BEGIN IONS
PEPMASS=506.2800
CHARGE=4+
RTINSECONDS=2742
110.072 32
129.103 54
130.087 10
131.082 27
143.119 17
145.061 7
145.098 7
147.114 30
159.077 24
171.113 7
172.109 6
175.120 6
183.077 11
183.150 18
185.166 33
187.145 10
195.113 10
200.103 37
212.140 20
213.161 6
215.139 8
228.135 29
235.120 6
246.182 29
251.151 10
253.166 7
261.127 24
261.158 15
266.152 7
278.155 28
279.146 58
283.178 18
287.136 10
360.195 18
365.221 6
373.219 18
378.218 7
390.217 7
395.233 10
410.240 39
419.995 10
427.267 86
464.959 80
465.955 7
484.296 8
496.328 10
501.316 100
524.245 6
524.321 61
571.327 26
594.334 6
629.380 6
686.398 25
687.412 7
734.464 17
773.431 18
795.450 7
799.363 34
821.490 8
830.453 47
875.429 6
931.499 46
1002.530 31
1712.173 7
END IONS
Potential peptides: {"KVAQPPLSAQATGSGQPTRK": "90%"}
Molecular formula: C86H148N28O28; Calculated monoisotopic mass: 2021.1018 Da; Explained intensity: 44%; Bonds covered: 12 of 19
Assigned peaks:
| m/z | ion |
|---|---|
| 501.32 | y4 |
| 427.27 | b4 |
| 524.32 | b5 |
| 129.10 | y1-H2O |
| 830.45 | y8 |
| 931.50 | y9 |
| 410.24 | b4-NH3 |
| 1002.53 | y10 |
| 147.11 | y1 |
| 686.40 | y6 |
| 773.43 | y7 |
| 734.46 | b7 |
| 395.23 | internal-PPLS |
| 130.09 | y1-NH3 |
| 287.14 | internal-SAQ |
| 496.33 | a5 |
| 821.49 | b8 |
| 378.22 | y7-H2O++ |
| 629.38 | y5 |

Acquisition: The sample analysed here came from Homo sapiens. Conditions of this sample: strain: HEK293T; material: cells; method: Q Exactive, data-dependent MS/MS. The protease here was trypsin. The data were collected using HCD fragmentation.